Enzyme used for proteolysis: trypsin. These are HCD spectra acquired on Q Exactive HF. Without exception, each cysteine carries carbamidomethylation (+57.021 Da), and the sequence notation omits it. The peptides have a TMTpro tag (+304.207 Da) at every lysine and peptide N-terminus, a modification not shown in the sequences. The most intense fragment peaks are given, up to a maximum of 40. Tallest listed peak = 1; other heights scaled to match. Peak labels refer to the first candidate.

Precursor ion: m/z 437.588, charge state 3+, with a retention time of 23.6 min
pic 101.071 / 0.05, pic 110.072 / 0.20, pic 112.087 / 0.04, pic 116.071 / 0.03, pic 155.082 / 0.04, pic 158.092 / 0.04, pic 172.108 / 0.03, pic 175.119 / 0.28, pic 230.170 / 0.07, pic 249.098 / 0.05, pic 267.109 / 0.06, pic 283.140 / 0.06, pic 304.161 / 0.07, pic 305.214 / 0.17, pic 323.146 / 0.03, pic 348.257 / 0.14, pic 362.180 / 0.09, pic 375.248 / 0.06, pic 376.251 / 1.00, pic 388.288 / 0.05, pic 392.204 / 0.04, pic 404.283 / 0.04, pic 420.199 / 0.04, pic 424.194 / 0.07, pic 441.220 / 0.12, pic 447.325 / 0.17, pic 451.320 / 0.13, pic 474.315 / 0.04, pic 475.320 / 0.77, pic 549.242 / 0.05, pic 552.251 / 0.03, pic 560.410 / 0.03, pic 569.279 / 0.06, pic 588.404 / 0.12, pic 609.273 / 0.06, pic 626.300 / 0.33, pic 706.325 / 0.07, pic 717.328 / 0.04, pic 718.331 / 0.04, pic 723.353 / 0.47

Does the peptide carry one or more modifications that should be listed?
No modification to report.

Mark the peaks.
101.07 (immonium Q) | 110.07 (immonium H) | 112.09 (immonium R-NH3) | 155.08 (internal PG) | 158.09 (y1-NH3) | 175.12 (y1) | 249.10 (internal HE-H2O) | 267.11 (internal HE) | 283.14 (internal PGQ) | 304.16 (y2) | 305.21 (intact tag) | 323.15 (internal GQH) | 348.26 (a1) | 362.18 (y6++) | 376.25 (b1) | 420.20 (internal PGQH) | 424.19 (y3-NH3) | 441.22 (y3) | 447.33 (a2) | 475.32 (b2) | 549.24 (internal PGQHE) | 552.25 (y4-NH3) | 560.41 (a3) | 569.28 (y4) | 588.40 (b3) | 609.27 (y5-NH3) | 626.30 (y5) | 706.33 (y6-NH3) | 723.35 (y6)

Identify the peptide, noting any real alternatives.
AVLPGQHER
Confidence: very high
Other contenders: none in contention

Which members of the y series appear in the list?
y1, y2, y3, y4, y5 and y6.

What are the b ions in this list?
b1, b2 and b3.

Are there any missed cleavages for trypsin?
Missed cleavages: none.

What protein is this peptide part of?
5'-adenylylsulfate reductase 1, chloroplastic (APR1, P92979), residues 300 to 308; it is shared, with other genes numbering 6.